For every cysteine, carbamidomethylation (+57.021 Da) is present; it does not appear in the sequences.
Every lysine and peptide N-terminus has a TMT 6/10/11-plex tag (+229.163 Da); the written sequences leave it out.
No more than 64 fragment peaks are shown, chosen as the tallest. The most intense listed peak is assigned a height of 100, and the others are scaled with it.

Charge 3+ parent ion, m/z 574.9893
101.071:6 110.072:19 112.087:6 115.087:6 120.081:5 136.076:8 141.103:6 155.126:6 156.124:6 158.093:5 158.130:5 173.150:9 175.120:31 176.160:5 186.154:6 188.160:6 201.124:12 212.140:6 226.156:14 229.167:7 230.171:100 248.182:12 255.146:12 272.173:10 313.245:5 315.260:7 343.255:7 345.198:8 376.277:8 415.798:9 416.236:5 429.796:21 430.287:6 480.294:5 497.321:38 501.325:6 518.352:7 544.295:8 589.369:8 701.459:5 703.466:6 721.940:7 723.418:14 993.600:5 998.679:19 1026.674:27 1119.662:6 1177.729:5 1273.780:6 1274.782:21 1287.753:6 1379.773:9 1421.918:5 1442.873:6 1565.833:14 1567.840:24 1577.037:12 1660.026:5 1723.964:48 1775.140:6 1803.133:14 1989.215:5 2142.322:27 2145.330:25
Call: DAQEQYNKLR (confidence 0.90)
Chemical formula: C69[13C]8H125N19[15N]2O23
Share of listed intensity explained: 23%
Backbone bonds with an ion: 4 of 9
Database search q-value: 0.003
Organism: Homo sapiens
Residues whose order the peaks leave open: E4-L9
Fragment assignments:
101.071: immonium Q
112.087: immonium R-NH3
136.076: immonium Y
158.093: y1-NH3
175.120: y1
230.171: tag ion
345.198: b1
416.236: b2
544.295: b3

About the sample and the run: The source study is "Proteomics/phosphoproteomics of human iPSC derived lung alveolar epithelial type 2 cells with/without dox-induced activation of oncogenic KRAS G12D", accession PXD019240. Species sampled: Homo sapiens. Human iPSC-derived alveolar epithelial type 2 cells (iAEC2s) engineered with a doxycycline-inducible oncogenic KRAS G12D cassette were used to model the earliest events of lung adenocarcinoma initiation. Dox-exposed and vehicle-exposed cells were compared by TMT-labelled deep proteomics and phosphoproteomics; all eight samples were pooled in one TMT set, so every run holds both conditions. Proteins were subjected to digestion with trypsin. Data acquired on Q Exactive HF-X. Peaks come from MaxQuant's processed lists, in which most multiply charged fragments are given as 1+.